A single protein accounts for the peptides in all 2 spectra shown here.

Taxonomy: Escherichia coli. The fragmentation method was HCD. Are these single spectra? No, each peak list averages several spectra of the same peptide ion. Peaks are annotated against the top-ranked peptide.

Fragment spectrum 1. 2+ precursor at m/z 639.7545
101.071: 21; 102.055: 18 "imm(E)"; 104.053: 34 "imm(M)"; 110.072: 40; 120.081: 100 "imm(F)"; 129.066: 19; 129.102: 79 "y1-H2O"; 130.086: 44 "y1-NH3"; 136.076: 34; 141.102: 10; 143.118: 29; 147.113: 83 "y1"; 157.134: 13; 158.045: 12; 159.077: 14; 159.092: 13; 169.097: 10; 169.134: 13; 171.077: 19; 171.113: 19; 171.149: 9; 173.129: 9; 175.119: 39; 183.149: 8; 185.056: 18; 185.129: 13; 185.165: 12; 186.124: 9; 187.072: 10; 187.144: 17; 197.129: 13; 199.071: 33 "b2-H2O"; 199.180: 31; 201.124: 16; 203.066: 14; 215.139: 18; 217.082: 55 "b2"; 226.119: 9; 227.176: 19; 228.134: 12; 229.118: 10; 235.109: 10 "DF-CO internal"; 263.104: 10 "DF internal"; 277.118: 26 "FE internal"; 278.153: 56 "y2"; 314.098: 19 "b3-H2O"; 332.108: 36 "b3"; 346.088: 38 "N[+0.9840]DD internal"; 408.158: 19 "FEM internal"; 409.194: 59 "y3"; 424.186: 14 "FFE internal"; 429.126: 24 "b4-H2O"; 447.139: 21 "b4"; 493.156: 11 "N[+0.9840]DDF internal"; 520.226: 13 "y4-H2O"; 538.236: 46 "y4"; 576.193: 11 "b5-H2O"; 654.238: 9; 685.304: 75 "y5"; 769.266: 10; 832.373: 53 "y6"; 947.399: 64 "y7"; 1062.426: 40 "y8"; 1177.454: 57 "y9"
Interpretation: TN[+0.9840]DDFFEMMK
Confidence: 99%

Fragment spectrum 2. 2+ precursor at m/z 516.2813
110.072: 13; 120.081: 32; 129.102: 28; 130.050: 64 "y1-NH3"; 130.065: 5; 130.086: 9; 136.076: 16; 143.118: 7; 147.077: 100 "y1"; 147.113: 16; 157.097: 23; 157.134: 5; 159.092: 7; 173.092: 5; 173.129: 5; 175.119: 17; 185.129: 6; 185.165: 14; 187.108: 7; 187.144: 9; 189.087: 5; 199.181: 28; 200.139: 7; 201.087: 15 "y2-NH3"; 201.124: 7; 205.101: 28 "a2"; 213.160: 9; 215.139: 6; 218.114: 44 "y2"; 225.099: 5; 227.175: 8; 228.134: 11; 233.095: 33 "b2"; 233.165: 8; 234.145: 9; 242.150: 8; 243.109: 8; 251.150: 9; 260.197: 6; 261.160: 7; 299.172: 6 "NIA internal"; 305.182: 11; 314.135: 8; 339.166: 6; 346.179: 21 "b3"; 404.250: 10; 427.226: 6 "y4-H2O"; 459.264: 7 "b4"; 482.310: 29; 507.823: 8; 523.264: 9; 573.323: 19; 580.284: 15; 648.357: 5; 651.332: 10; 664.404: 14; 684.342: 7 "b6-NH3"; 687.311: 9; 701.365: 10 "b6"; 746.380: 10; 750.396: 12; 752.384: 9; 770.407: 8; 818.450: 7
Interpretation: TMLLQNIAQ
Confidence: 99%

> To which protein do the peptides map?
Transcription termination factor Rho (rho, P0AG30).

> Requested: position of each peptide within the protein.
TMLLQNIAQ (185-193), TNDDFFEMMK (408-417).

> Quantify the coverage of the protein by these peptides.
Coverage 5% (19/419 residues).